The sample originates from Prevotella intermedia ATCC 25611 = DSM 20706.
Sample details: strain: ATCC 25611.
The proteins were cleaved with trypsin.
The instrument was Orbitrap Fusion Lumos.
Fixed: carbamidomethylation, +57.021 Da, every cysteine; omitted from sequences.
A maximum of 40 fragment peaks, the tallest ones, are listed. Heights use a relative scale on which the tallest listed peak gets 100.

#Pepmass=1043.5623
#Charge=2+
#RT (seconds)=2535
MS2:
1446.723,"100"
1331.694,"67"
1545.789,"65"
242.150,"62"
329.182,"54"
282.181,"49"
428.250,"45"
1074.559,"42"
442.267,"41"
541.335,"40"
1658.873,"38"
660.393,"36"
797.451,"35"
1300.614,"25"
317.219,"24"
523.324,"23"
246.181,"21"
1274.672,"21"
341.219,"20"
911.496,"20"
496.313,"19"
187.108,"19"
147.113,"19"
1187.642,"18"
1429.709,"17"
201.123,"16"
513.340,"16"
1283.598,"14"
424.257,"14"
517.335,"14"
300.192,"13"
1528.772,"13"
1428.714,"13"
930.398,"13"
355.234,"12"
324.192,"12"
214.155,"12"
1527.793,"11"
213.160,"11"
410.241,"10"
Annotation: {"147.113": "y1+ +K", "660.393": "y6+", "797.451": "y7+ +H", "911.496": "y8+ +N", "1074.559": "y9+ +Y", "1187.642": "y10+ +I", "1274.672": "y11+ +S", "1331.694": "y12+ +G", "1446.723": "y13+ +D", "1545.789": "y14+ +V", "1658.873": "y15+ +L", "187.108": "b2+ +VS", "300.192": "b3+ +L", "428.250": "b4+ +Q", "541.335": "b5+ +L", "513.340": "y5-H2O+", "1428.714": "y13-H2O+", "1527.793": "y14-H2O+", "1528.772": "y14-NH3+", "282.181": "b3-H2O+", "410.241": "b4-H2O+", "523.324": "b5-H2O+", "201.123": "int(SL)", "213.160": "int(LV)", "214.155": "int(LQ-CO)", "242.150": "int(LQ)", "329.182": "int(SLQ)", "341.219": "int(QLV)", "355.234": "int(LQL)", "442.267": "int(SLQL)", "1429.709": "y13-H2O+ isotope"}
Plausible peptides:
1. VSLQLVDGSIYNHEGTIIK | 0.99
Modifications: none
Calculated monoisotopic mass: 2085.1106 Da
Bond coverage: 13 of 18
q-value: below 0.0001
Precursor neutral mass: 2085.110 Da